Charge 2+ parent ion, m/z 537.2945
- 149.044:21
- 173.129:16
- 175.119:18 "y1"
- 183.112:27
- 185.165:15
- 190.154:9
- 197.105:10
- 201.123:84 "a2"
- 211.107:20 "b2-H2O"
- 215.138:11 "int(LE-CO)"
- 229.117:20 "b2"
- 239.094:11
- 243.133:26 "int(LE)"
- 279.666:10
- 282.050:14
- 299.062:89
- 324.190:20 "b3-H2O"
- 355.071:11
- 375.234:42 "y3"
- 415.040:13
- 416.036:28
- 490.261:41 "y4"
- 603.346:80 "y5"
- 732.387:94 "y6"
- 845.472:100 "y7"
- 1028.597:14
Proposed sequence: EVLELDSIR
Confidence: 99%
Molecular formula: C46H80N12O17 | Error: -1.9 ppm | Share of listed intensity explained: 66% | Backbone bonds with an ion: 6 of 8 | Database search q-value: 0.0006 | From protein: ADP-ribosylation factor-like protein 2 (ARL2, P36404) | Neutral mass: 1072.574 Da | Residues the ladder does not order: E1-V2, S7-I8

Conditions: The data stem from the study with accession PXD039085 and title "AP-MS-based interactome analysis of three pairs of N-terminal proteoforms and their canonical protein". The sample material stems from Homo sapiens. Sample details: strain: HEK293T; material: cells (anti-FLAG pull-down from lysate); treatment: bait EIF4A1-FLAG canonical (full-length). The protease used was trypsin. Instrument and fragmentation method: Q Exactive HF, HCD.